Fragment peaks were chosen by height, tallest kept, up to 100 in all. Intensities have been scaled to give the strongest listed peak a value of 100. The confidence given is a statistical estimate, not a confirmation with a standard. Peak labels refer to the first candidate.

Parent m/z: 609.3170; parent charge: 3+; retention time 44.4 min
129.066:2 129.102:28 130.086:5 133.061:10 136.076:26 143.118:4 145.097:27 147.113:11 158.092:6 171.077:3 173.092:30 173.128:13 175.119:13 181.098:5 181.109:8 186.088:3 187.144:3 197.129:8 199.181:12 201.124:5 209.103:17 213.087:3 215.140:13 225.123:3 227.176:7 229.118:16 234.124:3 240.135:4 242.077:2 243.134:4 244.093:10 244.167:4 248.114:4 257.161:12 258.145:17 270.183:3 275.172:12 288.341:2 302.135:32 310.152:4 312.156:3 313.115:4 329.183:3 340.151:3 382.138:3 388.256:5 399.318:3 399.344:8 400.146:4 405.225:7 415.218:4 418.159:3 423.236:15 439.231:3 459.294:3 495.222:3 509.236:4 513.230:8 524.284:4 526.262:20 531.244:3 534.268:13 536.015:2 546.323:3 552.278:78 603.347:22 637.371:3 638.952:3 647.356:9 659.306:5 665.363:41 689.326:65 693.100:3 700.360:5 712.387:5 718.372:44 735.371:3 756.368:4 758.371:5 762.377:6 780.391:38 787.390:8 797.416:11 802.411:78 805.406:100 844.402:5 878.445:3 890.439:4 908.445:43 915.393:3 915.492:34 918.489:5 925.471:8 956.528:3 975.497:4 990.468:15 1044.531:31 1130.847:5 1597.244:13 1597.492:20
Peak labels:
mz,ion
147.113,y1 +K
275.172,y2 +Q
388.256,y3 +I
459.294,y4 +A
546.323,y5 +S
603.347,y6 +G
718.372,y7 +N[Deamidated]
805.406,y8 +S
918.489,y9 +L
209.103,b2 +HA
310.152,b3 +T
423.236,b4 +I
552.278,b5 +E
665.363,b6 +L
780.391,b7 +D
908.445,b8 +Q
129.102,y1-H2O
130.086,y1-NH3
257.161,y2-H2O
258.145,y2-NH3
700.360,y7-H2O
787.390,y8-H2O
405.225,b4-H2O
534.268,b5-H2O
647.356,b6-H2O
762.377,b7-H2O
890.439,b8-H2O
181.109,a2
524.284,a5
637.371,a6
145.097,int. AT-CO
173.092,int. AT
173.128,int. LS-CO
187.144,int. TI-CO
197.129,int. TI-H2O
201.124,int. LS
215.140,int. TI
225.123,int. IE-H2O
229.118,int. LD
243.134,int. IE
244.093,int. DQ
329.183,int. QLS
415.218,int. ATIE
Call: HATIELDQLSN[Deamidated]GSAIQK (prob. 0.99)
Modified residues: deamidation on N11; Calculated mass: 1824.9218 Da; Precursor neutral mass: 1824.929 Da; Stretches of unproven order: H1-A2

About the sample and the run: Taxon: Schistosoma mansoni. Recorded for this sample: material: esophageal fragment; time: adult, 45 days after mouse infection. The enzyme used for digestion was trypsin.